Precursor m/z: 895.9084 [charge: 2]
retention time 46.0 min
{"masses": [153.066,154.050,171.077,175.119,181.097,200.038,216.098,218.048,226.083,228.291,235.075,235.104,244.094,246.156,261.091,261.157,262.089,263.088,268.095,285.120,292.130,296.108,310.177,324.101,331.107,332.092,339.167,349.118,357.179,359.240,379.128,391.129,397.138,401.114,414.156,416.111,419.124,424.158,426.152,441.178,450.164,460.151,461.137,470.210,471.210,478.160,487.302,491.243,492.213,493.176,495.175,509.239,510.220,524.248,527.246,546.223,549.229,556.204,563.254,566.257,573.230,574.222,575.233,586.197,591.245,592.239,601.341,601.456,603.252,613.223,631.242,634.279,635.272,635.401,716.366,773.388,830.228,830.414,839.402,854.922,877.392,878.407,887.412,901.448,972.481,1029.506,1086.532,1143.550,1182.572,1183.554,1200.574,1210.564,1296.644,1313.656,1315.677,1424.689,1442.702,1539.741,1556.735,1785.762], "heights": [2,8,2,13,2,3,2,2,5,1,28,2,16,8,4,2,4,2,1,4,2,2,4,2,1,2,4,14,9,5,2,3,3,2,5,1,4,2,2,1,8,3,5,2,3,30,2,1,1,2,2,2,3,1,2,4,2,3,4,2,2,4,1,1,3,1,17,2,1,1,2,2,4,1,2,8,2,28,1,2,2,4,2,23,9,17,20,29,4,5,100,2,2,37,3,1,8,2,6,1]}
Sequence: SM[+15.9949]NELGGGGAAGGDNQLAR - very strong, 99%
Modifications: oxidation on M2 | Theoretical neutral mass: 1789.8013 Da | Error: +0.5 ppm | Cleavages seen: 17 of 18 | Protein: Eukaryotic translation initiation factor 4E transporter-like (A0A8R2QZT8) | Residues: 935-953 | Observed mass: 1789.802 Da | Order not fixed by the main ion series: S1-M2
Explained peaks: 175.119 y1, 246.156 y2, 359.240 y3, 487.302 y4, 601.341 y5, 716.366 y6, 773.388 y7, 830.414 y8, 901.448 y9, 972.481 y10, 1029.506 y11, 1086.532 y12, 1143.550 y13, 1200.574 y14, 1313.656 y15, 1442.702 y16, 1556.735 y17, 235.075 b2, 349.118 b3, 478.160 b4, 591.245 b5, 1182.572 y14-H2O, 1183.554 y14-NH3, 1424.689 y16-H2O, 171.077 b2-CH4SO, 285.120 b3-CH4SO, 331.107 b3-H2O, 332.092 b3-NH3, 460.151 b4-H2O, 461.137 b4-NH3, 527.246 b5-CH4SO, 573.230 b5-H2O, 574.222 b5-NH3, 631.242 b6-NH3, 450.164 a4, 563.254 a5, 216.098 NE-CO internal, 226.083 NE-H2O internal, 244.094 NE internal, 339.167 NEL-H2O internal, 357.179 NEL internal, 391.129 M[+15.9949]NE internal

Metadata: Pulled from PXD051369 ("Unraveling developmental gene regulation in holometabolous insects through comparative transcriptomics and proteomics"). Sample: Bombyx mori. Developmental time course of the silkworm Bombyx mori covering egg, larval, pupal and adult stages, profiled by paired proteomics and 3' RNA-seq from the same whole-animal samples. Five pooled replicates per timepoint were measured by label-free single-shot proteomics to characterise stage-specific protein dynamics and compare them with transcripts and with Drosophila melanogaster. Conditions of this sample: material: whole animal; time: egg, freshly laid (white); stage: egg. Digestion enzyme: trypsin. Run on Orbitrap Exploris 480, fragmented with HCD.